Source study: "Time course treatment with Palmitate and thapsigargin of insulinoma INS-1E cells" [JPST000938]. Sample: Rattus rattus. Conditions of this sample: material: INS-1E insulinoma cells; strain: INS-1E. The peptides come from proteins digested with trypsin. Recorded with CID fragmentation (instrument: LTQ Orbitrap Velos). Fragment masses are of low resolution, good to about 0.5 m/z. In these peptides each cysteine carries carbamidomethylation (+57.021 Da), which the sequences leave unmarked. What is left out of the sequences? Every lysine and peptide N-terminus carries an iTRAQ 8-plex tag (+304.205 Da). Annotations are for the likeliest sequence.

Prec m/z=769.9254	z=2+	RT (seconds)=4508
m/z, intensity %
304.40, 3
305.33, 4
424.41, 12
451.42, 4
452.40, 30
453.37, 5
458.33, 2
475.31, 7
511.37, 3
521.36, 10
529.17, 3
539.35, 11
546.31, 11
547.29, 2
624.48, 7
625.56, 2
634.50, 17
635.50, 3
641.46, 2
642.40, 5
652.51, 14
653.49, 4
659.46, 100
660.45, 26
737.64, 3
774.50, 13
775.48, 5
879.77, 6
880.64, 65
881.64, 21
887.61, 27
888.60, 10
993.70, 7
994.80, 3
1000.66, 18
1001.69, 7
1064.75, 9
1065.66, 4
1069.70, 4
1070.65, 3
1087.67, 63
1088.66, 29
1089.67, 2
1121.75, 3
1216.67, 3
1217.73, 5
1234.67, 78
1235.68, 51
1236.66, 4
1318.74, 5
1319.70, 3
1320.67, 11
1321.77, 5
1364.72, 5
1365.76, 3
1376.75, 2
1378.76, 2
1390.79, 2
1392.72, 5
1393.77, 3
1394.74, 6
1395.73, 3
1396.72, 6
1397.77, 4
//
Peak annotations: 304.40 = y2, 424.41 = a1, 452.40 = b1, 453.37 = b1+i, 458.33 = y4-17, 475.31 = y4, 511.37 = a2, 521.36 = b2-18, 539.35 = b2, 546.31 = y5, 547.29 = y5+i, 624.48 = a3, 634.50 = b3-18, 641.46 = y6-18, 642.40 = y6-17, 652.51 = b3, 653.49 = b3+i, 659.46 = y6, 660.45 = y6+i, 737.64 = a4, 774.50 = y7, 775.48 = y7+i, 880.64 = b5, 881.64 = b5+i, 887.61 = y8, 888.60 = y8+i, 993.70 = b6, 994.80 = b6+i, 1000.66 = y9, 1001.69 = y9+i, 1064.75 = b7, 1065.66 = b7+i, 1069.70 = y10-18, 1087.67 = y10, 1088.66 = y10+i, 1121.75 = b8, 1217.73 = b9-18, 1364.72 = b10, 1365.76 = b10+i
Best candidate: FSLIDLAGNER
Est. probability: 99%
Alternative assignments: none close
Modified residues: only the fixed ones; Monoisotopic mass: 1537.8407 Da; Mass error: -2.9 ppm; Backbone bonds with an ion: 10 of 10; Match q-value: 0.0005; Order not shown by the fragments: none